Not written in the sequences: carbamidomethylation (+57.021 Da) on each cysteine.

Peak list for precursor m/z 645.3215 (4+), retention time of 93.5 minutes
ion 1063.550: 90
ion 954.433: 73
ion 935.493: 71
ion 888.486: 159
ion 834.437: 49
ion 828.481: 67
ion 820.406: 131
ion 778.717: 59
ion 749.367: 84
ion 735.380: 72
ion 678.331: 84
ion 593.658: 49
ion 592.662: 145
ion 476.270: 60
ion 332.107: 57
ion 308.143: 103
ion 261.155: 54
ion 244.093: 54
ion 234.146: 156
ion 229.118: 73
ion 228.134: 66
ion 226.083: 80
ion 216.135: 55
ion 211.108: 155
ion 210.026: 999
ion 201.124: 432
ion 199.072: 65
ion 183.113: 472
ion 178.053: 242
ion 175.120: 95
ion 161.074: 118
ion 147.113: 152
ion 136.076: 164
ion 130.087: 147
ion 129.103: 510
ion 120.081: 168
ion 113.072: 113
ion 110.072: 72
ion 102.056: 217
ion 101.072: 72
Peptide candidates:
- EVENSEDPKFREAVKAASDELSK - 90%
Modified residues: none; Calculated monoisotopic mass: 2577.2558 Da; Backbone bonds with an ion: 8 of 22; Species: Homo sapiens; Precursor neutral mass: 2577.257 Da
Assigned peaks: 129.103 -> y1-H2O | 201.124 -> a2 | 102.056 -> a1 | 120.081 -> imm. F | 888.486 -> y16++ | 234.146 -> y2 | 211.108 -> b2-H2O | 147.113 -> y1 | 130.087 -> y1-NH3 | 592.662 -> y16+++ | 820.406 -> y8 | 678.331 -> y6 | 749.367 -> y7 | 229.118 -> b2 | 476.270 -> y4 | 332.107 -> int SED | 216.135 -> y2-H2O

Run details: The origin of the sample is Homo sapiens. The sample: material: peripheral blood mononuclear cells; treatment: inflammatory stimulation plus dexamethasone; extract: cytoplasmic proteins. Proteolytic enzyme: trypsin. Ion dissociation was performed by HCD.